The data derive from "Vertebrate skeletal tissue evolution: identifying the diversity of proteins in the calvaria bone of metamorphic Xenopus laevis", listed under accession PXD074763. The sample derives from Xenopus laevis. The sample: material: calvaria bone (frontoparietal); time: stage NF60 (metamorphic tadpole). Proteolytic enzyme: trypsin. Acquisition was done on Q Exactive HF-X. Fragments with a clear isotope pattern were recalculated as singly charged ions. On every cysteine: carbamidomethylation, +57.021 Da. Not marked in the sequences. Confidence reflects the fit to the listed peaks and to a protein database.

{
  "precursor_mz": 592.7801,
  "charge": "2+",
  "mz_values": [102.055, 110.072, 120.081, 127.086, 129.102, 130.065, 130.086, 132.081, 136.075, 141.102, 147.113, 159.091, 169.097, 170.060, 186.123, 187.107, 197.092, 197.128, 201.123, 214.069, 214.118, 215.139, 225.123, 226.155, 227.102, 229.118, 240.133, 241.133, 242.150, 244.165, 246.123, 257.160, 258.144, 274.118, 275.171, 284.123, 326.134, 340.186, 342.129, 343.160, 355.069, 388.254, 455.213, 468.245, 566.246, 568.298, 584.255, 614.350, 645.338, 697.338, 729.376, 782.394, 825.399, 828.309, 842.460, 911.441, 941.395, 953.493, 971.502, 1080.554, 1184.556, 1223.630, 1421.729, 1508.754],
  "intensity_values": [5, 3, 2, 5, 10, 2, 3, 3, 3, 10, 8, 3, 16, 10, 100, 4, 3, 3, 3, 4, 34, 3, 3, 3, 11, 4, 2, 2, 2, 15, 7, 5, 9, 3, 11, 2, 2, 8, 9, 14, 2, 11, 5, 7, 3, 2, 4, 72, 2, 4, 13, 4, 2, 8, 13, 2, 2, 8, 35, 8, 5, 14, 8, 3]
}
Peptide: SWEHCQIPK (highly likely)
Mods: only the fixed ones
Precursor error: +1.0 ppm
Bonds covered: 6 of 8
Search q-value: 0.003
Precursor neutral mass: 1183.546 Da
Cleavage: one end was not made by the enzyme
Residues the ladder does not order: S1-W2, C5-Q6
Fragment annotation:
- y1, 147.113
- y2, 244.165
- y5, 645.338
- y6, 782.394
- y7, 911.441
- b2, 274.118
- b6, 828.309
- b7, 941.395
- y1-H2O, 129.102
- y1-NH3, 130.086
- y2-H2O, 226.155
- a2, 246.123
- precursor, 1184.556
- immonium E, 102.055
- immonium H, 110.072
- immonium W, 159.091